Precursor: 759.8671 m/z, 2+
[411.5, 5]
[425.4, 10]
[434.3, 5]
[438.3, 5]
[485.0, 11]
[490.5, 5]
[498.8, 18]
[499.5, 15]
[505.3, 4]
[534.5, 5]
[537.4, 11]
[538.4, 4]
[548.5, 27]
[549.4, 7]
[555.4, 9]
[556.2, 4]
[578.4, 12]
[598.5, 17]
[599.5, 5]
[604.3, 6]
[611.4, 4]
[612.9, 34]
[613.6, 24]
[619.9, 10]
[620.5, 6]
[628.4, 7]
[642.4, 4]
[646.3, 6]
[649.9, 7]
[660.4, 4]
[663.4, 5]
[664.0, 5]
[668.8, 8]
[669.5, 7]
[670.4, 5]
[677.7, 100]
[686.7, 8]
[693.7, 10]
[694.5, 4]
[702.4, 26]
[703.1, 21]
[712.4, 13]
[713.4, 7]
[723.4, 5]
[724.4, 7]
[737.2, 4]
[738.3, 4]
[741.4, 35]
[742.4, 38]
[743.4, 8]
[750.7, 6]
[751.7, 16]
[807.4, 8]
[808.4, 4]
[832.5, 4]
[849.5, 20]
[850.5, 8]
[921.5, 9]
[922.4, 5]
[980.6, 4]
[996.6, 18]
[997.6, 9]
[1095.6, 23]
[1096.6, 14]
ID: DNRLVNHFVEEF
Chance of being right: 99%
Molecular formula: C68H99N19O21; Precursor error: -4.4 ppm; Backbone bonds with an ion: 8 of 11; Protein match: Heat shock 70 kDa protein 1A (HSPA1A, P0DMV8); Protein positions: 234-245; Organism: Homo sapiens; Measured neutral mass: 1517.720 Da; Order taken from the database: N2-V5
Peak identities: {"b(11)²⁺": 677.7, "b(10)²⁺": 612.9, "b(9)²⁺": 548.5, "y(11)²⁺": 702.4, "b(9)": 1095.6, "b(7)": 849.5, "b(8)": 996.6, "b(8)²⁺": 498.8, "b(5)": 598.5, "b(9) M+1": 1096.6, "b(6)": 712.4, "b(7)²⁺": 425.4, "b(8) M+1": 997.6, "y(7)": 921.5, "y(6)": 807.4, "b(7) M+1": 850.5, "b(6) M+1": 713.4, "b(5) M+1": 599.5, "y(7) M+1": 922.4, "y(4)-H2O": 505.3, "y(6) M+1": 808.4, "b(7)-NH3": 832.5}

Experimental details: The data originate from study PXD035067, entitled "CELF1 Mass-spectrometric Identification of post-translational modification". The sample analysed here came from Homo sapiens. Recorded for this sample: strain: MCF-10A; material: cells, GFP-CELF1 immunoprecipitate gel band; genotype: overexpression of GFP-tagged wild-type CELF1; extract: chymotrypsin digest. The protease here was chymotrypsin. Which instrument and fragmentation? Orbitrap Fusion Lumos and CID. Fragment masses are of low resolution, good to about 0.5 m/z.